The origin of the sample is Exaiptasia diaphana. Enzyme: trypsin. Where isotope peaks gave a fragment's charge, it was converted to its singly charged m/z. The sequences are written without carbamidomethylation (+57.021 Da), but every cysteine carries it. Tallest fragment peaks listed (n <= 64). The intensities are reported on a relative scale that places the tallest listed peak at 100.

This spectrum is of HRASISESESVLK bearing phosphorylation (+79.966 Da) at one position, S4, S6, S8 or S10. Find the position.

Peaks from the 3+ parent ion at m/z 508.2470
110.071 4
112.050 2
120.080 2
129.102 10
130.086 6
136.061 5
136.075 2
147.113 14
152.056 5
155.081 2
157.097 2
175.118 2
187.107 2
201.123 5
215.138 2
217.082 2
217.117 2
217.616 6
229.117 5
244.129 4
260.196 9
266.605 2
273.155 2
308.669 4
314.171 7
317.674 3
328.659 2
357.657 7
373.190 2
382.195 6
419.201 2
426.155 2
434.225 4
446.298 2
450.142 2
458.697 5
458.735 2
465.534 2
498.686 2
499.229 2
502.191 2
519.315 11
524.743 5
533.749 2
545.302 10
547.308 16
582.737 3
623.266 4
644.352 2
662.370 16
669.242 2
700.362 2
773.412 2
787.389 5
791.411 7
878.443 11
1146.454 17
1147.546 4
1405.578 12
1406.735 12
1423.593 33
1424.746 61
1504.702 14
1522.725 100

Compatible with b4++ at 266.605 and y8 at 878.443: S4. Not compatible: S6. With the modification on S4 there is a fit to y6 at 662.370, y7 at 791.411 and y8 at 878.443; with it on S8 there is not. The site that agrees with y6 at 662.370, y7 at 791.411 and y8 at 878.443 is S4 and not S10. Site = S4; peptide = HRAS(ph)ISESESVLK.

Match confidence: 99%
Peak identities:
ion	m/z
imm(H)	110.07
y1-H2O	129.10
y1-NH3	130.09
y1	147.11
y4-NH3++	215.14
b4-H3PO4++	217.62
y2	260.20
b4++	266.61
b6-H3PO4++	317.67
b6-H2O++	357.66
b7-H3PO4++	382.20
b4-H3PO4	434.23
y4	446.30
b10-H3PO4++	533.75
b5-H3PO4	547.31
b10++	582.74
b11-H2O++	623.27
y6	662.37
y7	791.41
y8	878.44
b10-H2O	1146.45
p	1522.73